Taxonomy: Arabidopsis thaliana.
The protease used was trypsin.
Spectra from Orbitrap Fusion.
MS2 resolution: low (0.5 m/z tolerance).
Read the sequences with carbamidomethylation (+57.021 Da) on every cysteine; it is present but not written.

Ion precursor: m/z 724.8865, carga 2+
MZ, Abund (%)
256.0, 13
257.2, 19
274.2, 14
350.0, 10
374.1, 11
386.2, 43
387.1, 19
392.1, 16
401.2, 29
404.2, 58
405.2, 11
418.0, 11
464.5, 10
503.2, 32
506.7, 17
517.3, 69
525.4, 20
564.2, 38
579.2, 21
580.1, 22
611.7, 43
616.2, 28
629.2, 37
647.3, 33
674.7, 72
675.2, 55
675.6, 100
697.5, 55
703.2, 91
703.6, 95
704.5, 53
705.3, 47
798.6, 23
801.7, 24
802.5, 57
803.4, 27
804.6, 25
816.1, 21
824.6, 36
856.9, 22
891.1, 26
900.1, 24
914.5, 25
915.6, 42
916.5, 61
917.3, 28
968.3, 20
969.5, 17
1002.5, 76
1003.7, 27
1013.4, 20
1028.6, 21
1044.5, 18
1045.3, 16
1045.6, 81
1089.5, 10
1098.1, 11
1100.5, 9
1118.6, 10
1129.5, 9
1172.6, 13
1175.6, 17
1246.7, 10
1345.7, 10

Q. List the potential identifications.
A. TTAMELVSVLEQK
Reliability: 0.99

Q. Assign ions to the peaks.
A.
y3: 404.2
y4: 517.3
y5: 616.2
y6: 703.2
y7: 802.5
y8: 915.6
y9: 1044.5
y10: 1175.6
y11: 1246.7
b3: 274.2
b4: 405.2
b6: 647.3
b10: 1045.6
y2-H2O: 257.2
y3-H2O: 386.2
b9-H2O: 914.5
y7 isotope: 803.4

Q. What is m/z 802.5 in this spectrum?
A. m/z 802.5 is due to y7, that is, the last 7 residues (VSVLEQK), charge 1+.

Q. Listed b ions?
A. b3, b4, b6 and b10.

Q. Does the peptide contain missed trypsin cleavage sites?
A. It has none.

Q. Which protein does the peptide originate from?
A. Lon protease homolog 2, peroxisomal (LON2, O64948), residues 185 to 197 (shared; other genes: 1).